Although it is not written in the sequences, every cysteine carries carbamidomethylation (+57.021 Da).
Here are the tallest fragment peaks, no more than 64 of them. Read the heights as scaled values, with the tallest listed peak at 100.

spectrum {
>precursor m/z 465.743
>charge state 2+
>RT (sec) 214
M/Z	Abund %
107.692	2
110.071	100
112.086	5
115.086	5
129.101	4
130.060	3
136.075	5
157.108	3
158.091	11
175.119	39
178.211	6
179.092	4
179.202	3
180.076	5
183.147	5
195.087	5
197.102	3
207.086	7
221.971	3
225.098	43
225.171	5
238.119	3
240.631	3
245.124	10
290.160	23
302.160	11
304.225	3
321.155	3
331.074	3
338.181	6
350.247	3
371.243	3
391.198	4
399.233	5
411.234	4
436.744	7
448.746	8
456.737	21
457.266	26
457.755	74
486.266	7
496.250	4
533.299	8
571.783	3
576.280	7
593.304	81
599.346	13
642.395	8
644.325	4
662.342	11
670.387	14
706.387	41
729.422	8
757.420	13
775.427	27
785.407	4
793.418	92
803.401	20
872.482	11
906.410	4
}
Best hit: HSLPSAYR
Estimated confidence: 99%
Other contenders: nothing close
PTMs: none
Formula: C41H63N13O12
Monoisotopic mass: 929.4719 Da
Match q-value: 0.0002
Peak assignments: 175.119 (y1), 496.250 (y4), 706.387 (y6), 793.418 (y7), 225.098 (b2), 338.181 (b3), 593.304 (b6), 157.108 (y1-H2O), 158.091 (y1-NH3), 321.155 (y2-NH3), 576.280 (y5-NH3), 207.086 (b2-H2O), 197.102 (a2), 456.737 (precursor-H2O^2), 110.071 (imm. H), 112.086 (imm. R-NH3), 136.075 (imm. Y)

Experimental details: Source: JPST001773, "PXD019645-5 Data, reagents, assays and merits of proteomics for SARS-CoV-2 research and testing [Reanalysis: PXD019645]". The peptides come from proteins digested with trypsin. Spectra were acquired on Orbitrap Fusion Lumos.